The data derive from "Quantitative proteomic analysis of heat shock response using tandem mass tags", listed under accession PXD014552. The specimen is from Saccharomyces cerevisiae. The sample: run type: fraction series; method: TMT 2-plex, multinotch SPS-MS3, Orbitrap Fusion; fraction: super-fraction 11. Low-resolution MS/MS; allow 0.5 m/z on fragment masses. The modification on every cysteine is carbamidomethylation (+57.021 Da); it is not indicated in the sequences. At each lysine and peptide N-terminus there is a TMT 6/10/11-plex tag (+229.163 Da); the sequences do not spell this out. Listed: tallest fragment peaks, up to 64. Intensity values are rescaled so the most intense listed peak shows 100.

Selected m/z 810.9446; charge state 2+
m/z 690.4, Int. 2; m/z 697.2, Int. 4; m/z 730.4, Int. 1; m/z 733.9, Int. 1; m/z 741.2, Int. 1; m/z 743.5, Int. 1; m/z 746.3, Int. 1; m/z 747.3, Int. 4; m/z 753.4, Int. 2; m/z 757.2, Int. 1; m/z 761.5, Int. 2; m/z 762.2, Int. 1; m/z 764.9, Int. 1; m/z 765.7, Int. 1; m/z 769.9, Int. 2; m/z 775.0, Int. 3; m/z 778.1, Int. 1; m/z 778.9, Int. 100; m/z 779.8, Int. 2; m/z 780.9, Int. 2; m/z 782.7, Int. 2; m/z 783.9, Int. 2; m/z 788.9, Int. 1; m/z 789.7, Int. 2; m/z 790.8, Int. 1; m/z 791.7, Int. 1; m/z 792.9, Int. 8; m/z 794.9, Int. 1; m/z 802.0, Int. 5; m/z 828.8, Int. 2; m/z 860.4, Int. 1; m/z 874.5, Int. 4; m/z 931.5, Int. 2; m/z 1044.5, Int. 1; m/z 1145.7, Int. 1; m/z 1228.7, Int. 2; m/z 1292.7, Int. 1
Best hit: none found
Precursor neutral mass: 1619.875 Da